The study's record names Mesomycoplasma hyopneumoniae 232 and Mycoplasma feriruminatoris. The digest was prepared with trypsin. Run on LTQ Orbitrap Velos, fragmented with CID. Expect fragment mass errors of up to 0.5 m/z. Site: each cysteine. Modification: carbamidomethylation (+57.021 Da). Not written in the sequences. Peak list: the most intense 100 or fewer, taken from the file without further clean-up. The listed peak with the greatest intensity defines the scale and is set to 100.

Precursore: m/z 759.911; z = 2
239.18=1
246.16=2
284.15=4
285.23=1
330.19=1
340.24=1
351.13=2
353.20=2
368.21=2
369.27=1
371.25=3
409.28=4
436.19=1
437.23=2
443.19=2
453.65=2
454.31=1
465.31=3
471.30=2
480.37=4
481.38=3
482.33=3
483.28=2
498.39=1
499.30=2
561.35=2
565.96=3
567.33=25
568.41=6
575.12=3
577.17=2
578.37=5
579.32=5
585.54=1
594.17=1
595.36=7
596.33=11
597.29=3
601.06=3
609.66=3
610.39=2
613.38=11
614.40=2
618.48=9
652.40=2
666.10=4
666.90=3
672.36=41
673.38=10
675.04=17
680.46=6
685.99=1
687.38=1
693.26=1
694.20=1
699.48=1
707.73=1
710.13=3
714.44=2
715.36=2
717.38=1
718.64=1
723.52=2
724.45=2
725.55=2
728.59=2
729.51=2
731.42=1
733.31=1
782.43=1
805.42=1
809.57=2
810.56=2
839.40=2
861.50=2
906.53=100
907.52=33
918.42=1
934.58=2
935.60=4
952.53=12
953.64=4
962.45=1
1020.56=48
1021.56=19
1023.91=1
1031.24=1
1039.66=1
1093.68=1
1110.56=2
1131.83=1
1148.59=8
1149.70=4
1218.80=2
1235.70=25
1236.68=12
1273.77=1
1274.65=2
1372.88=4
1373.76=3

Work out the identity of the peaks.
284.15 [b3] | 371.25 [b4] | 409.28 [y3] | 480.37 [y4] | 482.33 [b5-NH3] | 567.33 [y5] | 568.41 [y5 M+1] | 595.36 [b6-H2O] | 596.33 [b6-NH3] | 597.29 [b6-NH3 M+1] | 613.38 [b6] | 614.40 [b6 M+1] | 618.48 [y11++] | 675.04 [y12++] | 680.46 [y6] | 809.57 [y7] | 839.40 [b8] | 906.53 [y8] | 907.52 [y8 M+1] | 934.58 [b9-H2O] | 935.60 [b9-NH3] | 952.53 [b9] | 953.64 [b9 M+1] | 1020.56 [y9] | 1110.56 [b11] | 1148.59 [y10] | 1149.70 [y10 M+1] | 1235.70 [y11] | 1236.68 [y11 M+1] | 1372.88 [b13] | 1373.76 [b13 M+1]

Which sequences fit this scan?
1) GLISQNPEISAYVK (confidence 0.99)